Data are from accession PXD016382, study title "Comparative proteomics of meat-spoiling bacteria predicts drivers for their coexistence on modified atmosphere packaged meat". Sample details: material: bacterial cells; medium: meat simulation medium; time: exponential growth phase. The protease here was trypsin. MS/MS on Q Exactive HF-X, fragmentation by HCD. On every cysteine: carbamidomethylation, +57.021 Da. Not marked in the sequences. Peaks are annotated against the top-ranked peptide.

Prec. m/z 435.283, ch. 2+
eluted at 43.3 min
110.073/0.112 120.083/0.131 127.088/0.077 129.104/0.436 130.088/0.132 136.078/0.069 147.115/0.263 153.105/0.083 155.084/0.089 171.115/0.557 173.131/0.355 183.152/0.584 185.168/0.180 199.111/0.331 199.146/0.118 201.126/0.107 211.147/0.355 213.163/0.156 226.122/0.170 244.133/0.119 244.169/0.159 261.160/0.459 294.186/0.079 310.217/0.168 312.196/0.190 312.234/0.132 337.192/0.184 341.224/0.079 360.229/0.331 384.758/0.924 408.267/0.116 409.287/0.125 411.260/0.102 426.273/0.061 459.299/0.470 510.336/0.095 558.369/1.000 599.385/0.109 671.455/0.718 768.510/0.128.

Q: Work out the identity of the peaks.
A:
ion	m/z
y1	147.115
y2	261.160
y3	360.229
y4	459.299
y5	558.369
b2	211.147
b3	312.196
b5	510.336
y1-H2O	129.104
y1-NH3	130.088
y2-NH3	244.133
b3-H2O	294.186
a2	183.152
precursor-H2O++	426.273
internal TV-CO	173.131
internal VV	199.146
internal TV	201.126

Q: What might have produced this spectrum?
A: PLTVVVNK
Confidence: fairly confident
Alternative assignments: TPVKSLPK (doubtful)
The evidence is split between these peptides.